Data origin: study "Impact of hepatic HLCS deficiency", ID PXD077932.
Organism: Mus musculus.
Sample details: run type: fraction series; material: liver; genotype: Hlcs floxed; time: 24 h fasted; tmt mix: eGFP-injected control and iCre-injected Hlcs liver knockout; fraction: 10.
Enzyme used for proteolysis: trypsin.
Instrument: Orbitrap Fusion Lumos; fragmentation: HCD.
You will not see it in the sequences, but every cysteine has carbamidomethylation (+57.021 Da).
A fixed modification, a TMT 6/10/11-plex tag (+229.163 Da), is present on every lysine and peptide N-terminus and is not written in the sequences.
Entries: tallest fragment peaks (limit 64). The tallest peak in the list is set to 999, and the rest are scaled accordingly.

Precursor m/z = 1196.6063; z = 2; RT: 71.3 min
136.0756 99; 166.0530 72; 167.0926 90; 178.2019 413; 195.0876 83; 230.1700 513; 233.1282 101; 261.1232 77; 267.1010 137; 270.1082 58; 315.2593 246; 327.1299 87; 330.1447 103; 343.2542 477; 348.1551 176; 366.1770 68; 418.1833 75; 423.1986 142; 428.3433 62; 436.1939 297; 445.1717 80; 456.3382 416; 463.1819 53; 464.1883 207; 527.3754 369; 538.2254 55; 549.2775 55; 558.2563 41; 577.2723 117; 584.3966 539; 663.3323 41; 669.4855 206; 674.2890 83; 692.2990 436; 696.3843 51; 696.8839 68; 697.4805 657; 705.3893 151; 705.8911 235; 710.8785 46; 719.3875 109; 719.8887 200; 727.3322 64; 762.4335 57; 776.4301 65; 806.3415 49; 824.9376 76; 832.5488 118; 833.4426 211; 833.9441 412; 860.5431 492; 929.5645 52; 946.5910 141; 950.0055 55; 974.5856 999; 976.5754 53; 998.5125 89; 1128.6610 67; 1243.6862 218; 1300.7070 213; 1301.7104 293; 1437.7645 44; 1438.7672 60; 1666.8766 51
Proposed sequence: ILAGLYNPGDGHIDPYSLTM[Oxidation]
Confidence in the match: secure, 99%
Close rivals: none
Mods: oxidation on M20
Elemental formula: C105[13C]4H167N24[15N]O33S
Calculated mass: 2391.1983 Da
Bond coverage: 14 of 19
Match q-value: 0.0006
Protein: Dimethylglycine dehydrogenase, mitochondrial (Dmgdh, Q9DBT9)
Location: 174-193
Species: Mus musculus
Precursor neutral mass: 2391.198 Da
Order not fixed by the main ion series: P8-G9, I13-D14, P15-L18
What each peak is:
136.0756 99 "Imm-Y"; 166.0530 72 "y1"; 167.0926 90 "internal-GH-CO"; 178.2019 413 "none"; 195.0876 83 "internal-GH"; 230.1700 513 "whole tag"; 233.1282 101 "internal-PY-CO"; 261.1232 77 "internal-PY"; 267.1010 137 "y2"; 270.1082 58 "internal-PGD"; 315.2593 246 "a1"; 327.1299 87 "internal-PGDG"; 330.1447 103 "internal-PYS-H2O"; 343.2542 477 "b1"; 348.1551 176 "internal-PYS"; 366.1770 68 "internal-HID"; 418.1833 75 "none"; 423.1986 142 "internal-DGHI"; 428.3433 62 "a2"; 436.1939 297 "none"; 445.1717 80 "none"; 456.3382 416 "b2"; 463.1819 53 "internal-DPYS"; 464.1883 207 "internal-PGDGH"; 527.3754 369 "b3"; 538.2254 55 "none"; 549.2775 55 "none"; 558.2563 41 "none"; 577.2723 117 "internal-PGDGHI"; 584.3966 539 "b4"; 663.3323 41 "y6-CH4SO"; 669.4855 206 "a5"; 674.2890 83 "none"; 692.2990 436 "none"; 696.3843 51 "none"; 696.8839 68 "none"; 697.4805 657 "b5"; 705.3893 151 "none"; 705.8911 235 "none"; 710.8785 46 "b12-NH3^2"; 719.3875 109 "b12^2"; 719.8887 200 "none"; 727.3322 64 "y6"; 762.4335 57 "none"; 776.4301 65 "none"; 806.3415 49 "none"; 824.9376 76 "none"; 832.5488 118 "a6"; 833.4426 211 "b14^2"; 833.9441 412 "b14^2 M+1"; 860.5431 492 "b6"; 929.5645 52 "none"; 946.5910 141 "a7"; 950.0055 55 "none"; 974.5856 999 "b7"; 976.5754 53 "none"; 998.5125 89 "b17-NH3^2"; 1128.6610 67 "b9"; 1243.6862 218 "b10"; 1300.7070 213 "b11"; 1301.7104 293 "b11 M+1"; 1437.7645 44 "b12"; 1438.7672 60 "b12 M+1"; 1666.8766 51 "none"